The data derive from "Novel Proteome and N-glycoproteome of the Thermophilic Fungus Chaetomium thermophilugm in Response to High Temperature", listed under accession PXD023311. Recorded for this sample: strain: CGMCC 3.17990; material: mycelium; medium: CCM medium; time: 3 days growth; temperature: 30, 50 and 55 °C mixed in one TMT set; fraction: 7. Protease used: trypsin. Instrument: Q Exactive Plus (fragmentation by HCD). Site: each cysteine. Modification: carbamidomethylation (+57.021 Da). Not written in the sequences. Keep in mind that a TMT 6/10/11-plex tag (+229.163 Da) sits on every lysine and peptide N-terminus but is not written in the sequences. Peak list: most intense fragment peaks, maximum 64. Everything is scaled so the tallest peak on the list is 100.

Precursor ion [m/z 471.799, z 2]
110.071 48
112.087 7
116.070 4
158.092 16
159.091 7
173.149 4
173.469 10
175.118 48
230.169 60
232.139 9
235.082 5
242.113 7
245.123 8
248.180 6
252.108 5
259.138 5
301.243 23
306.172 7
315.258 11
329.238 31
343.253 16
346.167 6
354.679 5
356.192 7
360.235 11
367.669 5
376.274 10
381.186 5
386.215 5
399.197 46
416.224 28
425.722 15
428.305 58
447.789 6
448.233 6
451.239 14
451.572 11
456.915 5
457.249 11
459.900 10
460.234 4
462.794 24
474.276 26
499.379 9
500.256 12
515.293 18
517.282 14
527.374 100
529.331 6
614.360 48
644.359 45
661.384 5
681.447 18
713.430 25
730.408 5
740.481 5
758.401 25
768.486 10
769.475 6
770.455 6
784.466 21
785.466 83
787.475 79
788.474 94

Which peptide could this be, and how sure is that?
VVVPGSR (0.98)

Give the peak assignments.
112.087: imm(R-NH3)
158.092: y1-NH3
175.118: y1
230.169: whole tag
242.113: PGS internal
245.123: y2-NH3
301.243: a1
329.238: b1
399.197: y4-NH3
416.224: y4
428.305: b2
462.794: precursor-H2O++
499.379: a3
515.293: y5
527.374: b3
614.360: y6
681.447: b5
740.481: a6
768.486: b6

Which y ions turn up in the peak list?
y1, y4, y5 and y6.

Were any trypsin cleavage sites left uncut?
No.